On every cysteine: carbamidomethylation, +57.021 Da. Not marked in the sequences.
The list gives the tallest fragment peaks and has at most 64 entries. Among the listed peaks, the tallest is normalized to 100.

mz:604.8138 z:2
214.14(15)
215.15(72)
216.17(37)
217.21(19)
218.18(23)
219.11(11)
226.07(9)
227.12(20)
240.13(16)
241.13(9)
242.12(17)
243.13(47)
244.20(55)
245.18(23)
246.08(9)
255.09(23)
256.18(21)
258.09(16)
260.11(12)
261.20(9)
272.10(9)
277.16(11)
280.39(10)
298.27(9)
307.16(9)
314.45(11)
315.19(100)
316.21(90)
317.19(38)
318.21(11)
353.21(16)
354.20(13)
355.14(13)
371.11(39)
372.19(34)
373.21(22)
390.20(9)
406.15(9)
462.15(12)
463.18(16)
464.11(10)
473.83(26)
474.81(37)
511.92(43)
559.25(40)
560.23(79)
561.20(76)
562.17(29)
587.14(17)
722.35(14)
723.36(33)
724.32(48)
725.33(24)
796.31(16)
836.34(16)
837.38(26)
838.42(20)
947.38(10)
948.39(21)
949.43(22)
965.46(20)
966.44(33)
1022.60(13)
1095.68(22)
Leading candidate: VSPEYLFEPK
Confidence: highly likely
Mods: none
Precursor mass error: +0.5 ppm
Share of listed intensity explained: 12%
Backbone bonds with an ion: 4 of 9
Precursor neutral mass: 1207.613 Da
Residues whose order the peaks leave open: V1-S2, P3-E4, Y5-F7, P9-K10
Matched peaks: {"244.20": "y2 +PK", "796.31": "y6", "1022.60": "y8 +PE", "511.92": "y8++", "836.34": "b7", "965.46": "b8 +E", "226.07": "y2-H2O", "227.12": "y2-NH3", "947.38": "b8-H2O"}

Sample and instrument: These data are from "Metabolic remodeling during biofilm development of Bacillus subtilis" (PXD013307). This sample is of Bacillus subtilis subsp. subtilis NCIB 3610 = ATCC 6051 = DSM 10 origin. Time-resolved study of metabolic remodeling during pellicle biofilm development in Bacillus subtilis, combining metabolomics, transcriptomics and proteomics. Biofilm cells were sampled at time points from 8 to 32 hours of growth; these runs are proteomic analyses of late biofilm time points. Recorded for this sample: strain: NCIB 3610; material: pellicle biofilm cells; time: 32 h. Protein cleavage by trypsin. Peptide fragmentation: HCD. MS2 resolution: low (0.5 m/z tolerance).